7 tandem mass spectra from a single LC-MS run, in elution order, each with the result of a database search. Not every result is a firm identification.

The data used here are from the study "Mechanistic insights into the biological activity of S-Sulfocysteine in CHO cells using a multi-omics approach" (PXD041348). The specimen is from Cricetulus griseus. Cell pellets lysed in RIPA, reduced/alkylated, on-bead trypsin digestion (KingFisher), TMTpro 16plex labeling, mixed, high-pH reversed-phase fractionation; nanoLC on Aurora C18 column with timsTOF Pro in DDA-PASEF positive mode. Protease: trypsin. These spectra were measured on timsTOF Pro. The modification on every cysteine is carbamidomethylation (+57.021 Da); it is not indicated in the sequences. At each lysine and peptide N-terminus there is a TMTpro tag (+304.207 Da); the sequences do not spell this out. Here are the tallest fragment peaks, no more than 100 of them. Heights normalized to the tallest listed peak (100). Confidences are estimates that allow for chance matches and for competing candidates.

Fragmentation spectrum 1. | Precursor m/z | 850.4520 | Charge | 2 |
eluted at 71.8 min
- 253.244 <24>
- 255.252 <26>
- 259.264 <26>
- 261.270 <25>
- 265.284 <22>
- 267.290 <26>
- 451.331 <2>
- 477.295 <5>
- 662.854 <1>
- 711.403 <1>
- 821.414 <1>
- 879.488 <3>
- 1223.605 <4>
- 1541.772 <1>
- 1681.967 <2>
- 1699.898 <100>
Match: ATPSCPAEMK
Estimated confidence: high, 90%
Mass error: -2.1 ppm
Explained intensity: 42%
Cleavages seen: 3 of 9
Order not shown by the fragments: A1-T2, P3-C5, P6-A7, E8-K10
Ion assignments: 711.403 y3, 879.488 y5, 1223.605 y8, 477.295 b2, 821.414 b5, 1699.898 p

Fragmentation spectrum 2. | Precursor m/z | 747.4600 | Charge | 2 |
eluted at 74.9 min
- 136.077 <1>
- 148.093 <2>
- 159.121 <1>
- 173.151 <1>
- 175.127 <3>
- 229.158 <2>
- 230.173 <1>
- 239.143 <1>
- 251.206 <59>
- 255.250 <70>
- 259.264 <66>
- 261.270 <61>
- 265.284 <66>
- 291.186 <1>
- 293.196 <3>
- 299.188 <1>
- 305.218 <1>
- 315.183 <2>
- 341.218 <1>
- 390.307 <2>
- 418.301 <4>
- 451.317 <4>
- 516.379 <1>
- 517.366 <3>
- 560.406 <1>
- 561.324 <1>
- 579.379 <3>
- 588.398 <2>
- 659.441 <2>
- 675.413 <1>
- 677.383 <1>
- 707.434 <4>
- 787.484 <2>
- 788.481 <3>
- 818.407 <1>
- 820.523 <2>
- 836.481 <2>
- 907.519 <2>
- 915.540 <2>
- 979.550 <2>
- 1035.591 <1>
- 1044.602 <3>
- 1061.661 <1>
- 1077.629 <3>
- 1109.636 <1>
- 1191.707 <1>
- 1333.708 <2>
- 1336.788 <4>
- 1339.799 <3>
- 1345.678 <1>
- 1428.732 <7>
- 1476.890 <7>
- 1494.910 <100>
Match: QQILQQK
Estimated confidence: low, 60%
Other contenders: QQLIQQK [very low, 30%]
Ion assignments (best match): 451.317 y1, 579.379 y2, 707.434 y3, 820.523 y4, 1061.661 y6, 561.324 b2, 787.484 b4, 915.540 b5
Probably co-isolated: LVAAEQQK [z=2] - 517.366 b2, 588.398 b3, 659.441 b4, 788.481 b5, 836.481 y4, 1044.602 b7

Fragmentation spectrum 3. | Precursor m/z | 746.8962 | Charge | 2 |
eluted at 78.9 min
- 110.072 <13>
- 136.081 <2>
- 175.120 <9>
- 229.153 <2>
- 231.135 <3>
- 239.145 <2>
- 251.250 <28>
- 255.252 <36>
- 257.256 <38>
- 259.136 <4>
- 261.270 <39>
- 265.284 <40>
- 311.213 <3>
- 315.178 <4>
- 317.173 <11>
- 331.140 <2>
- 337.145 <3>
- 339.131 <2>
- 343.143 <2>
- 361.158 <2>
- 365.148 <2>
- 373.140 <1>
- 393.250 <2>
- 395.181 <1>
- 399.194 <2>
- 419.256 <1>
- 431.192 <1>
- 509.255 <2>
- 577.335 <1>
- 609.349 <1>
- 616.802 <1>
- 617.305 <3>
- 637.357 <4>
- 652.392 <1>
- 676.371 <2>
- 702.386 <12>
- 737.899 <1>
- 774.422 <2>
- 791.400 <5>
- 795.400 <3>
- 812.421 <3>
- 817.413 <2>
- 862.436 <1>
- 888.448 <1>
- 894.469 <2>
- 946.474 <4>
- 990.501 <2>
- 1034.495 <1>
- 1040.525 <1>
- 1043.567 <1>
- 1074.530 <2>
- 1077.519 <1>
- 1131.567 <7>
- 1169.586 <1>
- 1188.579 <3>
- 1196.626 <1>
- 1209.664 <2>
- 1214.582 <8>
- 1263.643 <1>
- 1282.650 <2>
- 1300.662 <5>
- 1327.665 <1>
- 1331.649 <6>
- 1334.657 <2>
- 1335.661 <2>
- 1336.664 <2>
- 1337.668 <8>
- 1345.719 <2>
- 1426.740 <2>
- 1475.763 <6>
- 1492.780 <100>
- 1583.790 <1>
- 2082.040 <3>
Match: NWADAQSQLR
Estimated confidence: high, 90%
Mass error: +1.6 ppm
Explained intensity: 30%
Cleavages seen: 8 of 9
Order not shown by the fragments: Q8-L9
Ion assignments: 175.120 y1, 702.386 y6, 817.413 y7, 888.448 y8, 1074.530 y9, 419.256 b1, 676.371 b3, 791.400 b4, 862.436 b5, 990.501 b6, 1077.519 b7, 1300.662 b9-18, 577.335 a2, 1492.780 p

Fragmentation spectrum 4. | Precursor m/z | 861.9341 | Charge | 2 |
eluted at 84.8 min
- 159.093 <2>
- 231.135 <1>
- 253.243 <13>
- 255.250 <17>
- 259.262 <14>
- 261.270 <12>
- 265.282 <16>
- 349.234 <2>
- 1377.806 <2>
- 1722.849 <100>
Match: QLSAWCGPGSEAR
Estimated confidence: low, 60%
Ion assignments: 1722.849 p, 159.093 Imm-W

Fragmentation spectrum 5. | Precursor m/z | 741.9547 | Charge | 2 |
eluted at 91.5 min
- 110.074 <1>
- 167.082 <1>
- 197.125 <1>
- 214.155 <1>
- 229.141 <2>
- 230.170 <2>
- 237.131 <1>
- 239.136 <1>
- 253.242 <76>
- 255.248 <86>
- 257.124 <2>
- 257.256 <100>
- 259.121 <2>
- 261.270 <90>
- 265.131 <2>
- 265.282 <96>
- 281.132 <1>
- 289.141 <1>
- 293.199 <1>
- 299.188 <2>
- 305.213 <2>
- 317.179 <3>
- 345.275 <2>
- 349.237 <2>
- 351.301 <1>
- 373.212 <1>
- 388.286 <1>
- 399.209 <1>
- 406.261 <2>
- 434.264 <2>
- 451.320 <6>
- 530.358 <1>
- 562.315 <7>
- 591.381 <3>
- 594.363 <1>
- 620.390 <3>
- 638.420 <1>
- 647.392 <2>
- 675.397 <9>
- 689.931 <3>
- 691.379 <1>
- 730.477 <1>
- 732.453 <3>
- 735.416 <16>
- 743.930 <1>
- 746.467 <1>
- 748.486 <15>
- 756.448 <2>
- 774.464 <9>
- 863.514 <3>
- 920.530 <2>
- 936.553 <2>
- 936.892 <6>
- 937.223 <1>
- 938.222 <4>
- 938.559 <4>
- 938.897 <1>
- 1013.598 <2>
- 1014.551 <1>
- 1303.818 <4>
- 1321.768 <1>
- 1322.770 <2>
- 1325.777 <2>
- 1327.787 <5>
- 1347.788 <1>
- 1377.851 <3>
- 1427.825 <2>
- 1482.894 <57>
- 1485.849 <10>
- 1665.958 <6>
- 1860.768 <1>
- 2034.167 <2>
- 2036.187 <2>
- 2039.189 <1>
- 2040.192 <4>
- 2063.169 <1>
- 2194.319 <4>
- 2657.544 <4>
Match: TTLDPSLK
Estimated confidence: high, 90%
Mass error: -0.1 ppm
Explained intensity: 15%
Cleavages seen: 4 of 7
Order not shown by the fragments: T2-L3, P5-L7
Ion assignments: 451.320 y1, 748.486 y4, 863.514 y5, 406.261 b1, 620.390 b3, 735.416 b4, 730.477 y4-18, 1482.894 p, 305.213 whole tag

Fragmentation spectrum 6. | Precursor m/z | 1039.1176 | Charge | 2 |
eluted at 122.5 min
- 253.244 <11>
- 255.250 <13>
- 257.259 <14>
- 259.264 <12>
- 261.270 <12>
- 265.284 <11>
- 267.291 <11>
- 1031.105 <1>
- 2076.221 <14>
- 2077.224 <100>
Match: LQQQLAQAQEALK
Estimated confidence: low, 60%
Ion assignments: 2077.224 p

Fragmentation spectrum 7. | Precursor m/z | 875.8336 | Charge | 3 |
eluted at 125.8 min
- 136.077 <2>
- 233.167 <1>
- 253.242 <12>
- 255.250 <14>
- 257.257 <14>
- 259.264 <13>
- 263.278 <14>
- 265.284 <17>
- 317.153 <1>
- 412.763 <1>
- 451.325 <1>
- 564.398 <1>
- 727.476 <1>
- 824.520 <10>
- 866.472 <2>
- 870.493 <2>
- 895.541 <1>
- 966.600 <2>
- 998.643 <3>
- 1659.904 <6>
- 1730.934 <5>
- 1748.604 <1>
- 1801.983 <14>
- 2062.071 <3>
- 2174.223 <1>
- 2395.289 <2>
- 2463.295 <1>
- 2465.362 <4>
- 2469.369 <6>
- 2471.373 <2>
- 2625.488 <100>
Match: VIRPLDQPSSFDAAPYIK
Estimated confidence: high, 90%
Mass error: -1.3 ppm
Explained intensity: 58%
Cleavages seen: 7 of 17
Order not shown by the fragments: V1-D6, Q7-D12
Ion assignments: 451.325 y1, 564.398 y2, 727.476 y3, 824.520 y4, 412.763 y4^2, 895.541 y5, 966.600 y6, 998.643 b6, 1659.904 b12, 1730.934 b13, 1801.983 b14, 2062.071 b16, 2625.488 p, 136.077 Imm-Y